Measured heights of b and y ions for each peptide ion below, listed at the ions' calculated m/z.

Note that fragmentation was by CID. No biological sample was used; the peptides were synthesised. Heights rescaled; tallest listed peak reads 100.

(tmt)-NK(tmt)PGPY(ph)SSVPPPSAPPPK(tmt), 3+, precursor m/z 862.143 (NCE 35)
285.6943 = 2.0 y3²⁺
334.2206 = 4.0 y4²⁺
344.2131 = 1.0 b1
351.2392 = 1.0 b2²⁺
369.7392 = 2.0 y5²⁺
376.2757 = 8.0 y1
461.7816 = 5.0 y7²⁺
473.3285 = 10.0 y2
476.8026 = 1.0 b5²⁺
510.3080 = 14.0 y8²⁺
558.8344 = 100.0 y9²⁺
570.3813 = 5.0 y3
608.3686 = 1.0 y10²⁺
641.8335 = 2.0 b7²⁺
651.8846 = 2.0 y11²⁺
667.4340 = 37.0 y4
685.3495 = 3.0 b8²⁺
695.4006 = 2.0 y12²⁺
701.4710 = 9.0 b2
734.8837 = 34.0 b9²⁺
738.4711 = 5.0 y5
783.4101 = 12.0 b10²⁺
798.5238 = 12.0 b3
825.5032 = 13.0 y6
831.9365 = 8.0 b11²⁺
855.5453 = 1.0 b4
893.9526 = 1.0 y15²⁺
922.5559 = 8.0 y7
923.9789 = 3.0 b13²⁺
942.4789 = 4.0 y16²⁺
959.4974 = 7.0 b14²⁺
1008.0238 = 2.0 b15²⁺
1019.6087 = 8.0 y8
1056.5502 = 2.0 b16²⁺
1116.6615 = 34.0 y9
1121.1079 = 2.0 y17²⁺
1215.7299 = 2.0 y10
1282.6597 = 1.0 b7
1389.7939 = 1.0 y12
1468.7601 = 45.0 b9
1565.8129 = 3.0 b10

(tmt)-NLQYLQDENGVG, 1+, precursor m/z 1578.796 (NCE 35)
457.2972 = 3.0 b2
585.3558 = 21.0 b3
748.4191 = 33.0 b4
861.5032 = 32.0 b5
989.5618 = 35.0 b6
1104.5887 = 92.0 b7
1122.5062 = 1.0 y10
1233.6312 = 40.0 b8
1235.5902 = 1.0 y11
1347.6742 = 37.0 b9
1404.6957 = 37.0 b10
1503.7640 = 100.0 b11

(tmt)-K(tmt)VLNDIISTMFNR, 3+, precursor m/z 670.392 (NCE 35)
294.2177 = 3.0 b1²⁺
343.7519 = 9.0 b2²⁺
400.2939 = 9.0 b3²⁺
436.2303 = 3.0 y3
457.3154 = 12.0 b4²⁺
514.8289 = 100.0 b5²⁺
548.7764 = 1.0 y9²⁺
567.2708 = 3.0 y4
571.3709 = 43.0 b6²⁺
587.4281 = 7.0 b1
605.7979 = 3.0 y10²⁺
627.9129 = 26.0 b7²⁺
662.3399 = 4.0 y11²⁺
686.4965 = 2.0 b2
721.9528 = 5.0 b9²⁺
755.3505 = 24.0 y6
787.4730 = 3.0 b10²⁺
799.5806 = 3.0 b3
861.0072 = 2.0 b11²⁺
868.4346 = 20.0 y7
918.0287 = 8.0 b12²⁺
981.5186 = 25.0 y8
1028.6505 = 3.0 b5
1096.5455 = 3.0 y9
1141.7345 = 2.0 b6
1210.5885 = 5.0 y10
1323.6726 = 2.0 y11
1422.7410 = 1.0 y12